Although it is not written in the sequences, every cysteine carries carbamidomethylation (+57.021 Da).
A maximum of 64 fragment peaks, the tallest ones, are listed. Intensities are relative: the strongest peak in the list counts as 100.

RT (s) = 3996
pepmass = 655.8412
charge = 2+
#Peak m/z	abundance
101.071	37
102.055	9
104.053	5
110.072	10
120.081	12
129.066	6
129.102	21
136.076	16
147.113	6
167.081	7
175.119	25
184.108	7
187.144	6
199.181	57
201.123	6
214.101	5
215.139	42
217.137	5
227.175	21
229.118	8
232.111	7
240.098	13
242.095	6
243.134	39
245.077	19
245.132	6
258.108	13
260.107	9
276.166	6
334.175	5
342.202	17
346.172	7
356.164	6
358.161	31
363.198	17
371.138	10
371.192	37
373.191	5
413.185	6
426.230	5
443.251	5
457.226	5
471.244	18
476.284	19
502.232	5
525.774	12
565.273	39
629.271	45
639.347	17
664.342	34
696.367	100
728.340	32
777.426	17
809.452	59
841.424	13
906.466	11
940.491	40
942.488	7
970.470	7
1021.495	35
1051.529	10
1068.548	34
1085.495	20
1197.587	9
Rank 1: IEQMLGYLSTR
Reliability: 99%
PTMs: none
Molecular formula: C57H95N15O18S
Intensity explained: 52%
Bonds covered: 10 of 10
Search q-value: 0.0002
From protein: NTR domain-containing protein (DPMN_172131, A0A9D4E2J1)
Residues: 1130-1140
Neutral mass: 1309.668 Da
Peak annotations:
101.071,immonium Q
102.055,immonium E
104.053,immonium M
136.076,immonium Y
175.119,y1
201.123,internal-LS
215.139,a2
217.137,internal-ML-CO
232.111,internal-QM-CO
240.098,internal-EQ-H2O
243.134,b2
245.132,internal-ML
258.108,internal-EQ
260.107,internal-QM
276.166,y2
334.175,internal-LGY
346.172,y3-NH3
363.198,y3
371.192,b3
373.191,internal-QML
476.284,y4
502.232,b4
525.774,y9-H2O++
639.347,y5
696.367,y6
809.452,y7
940.491,y8
1051.529,y9-NH3
1068.548,y9
1197.587,y10

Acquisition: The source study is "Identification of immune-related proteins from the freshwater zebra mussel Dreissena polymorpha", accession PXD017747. This one is from Dreissena polymorpha. The digest was prepared with trypsin. Instrument: Q Exactive HF.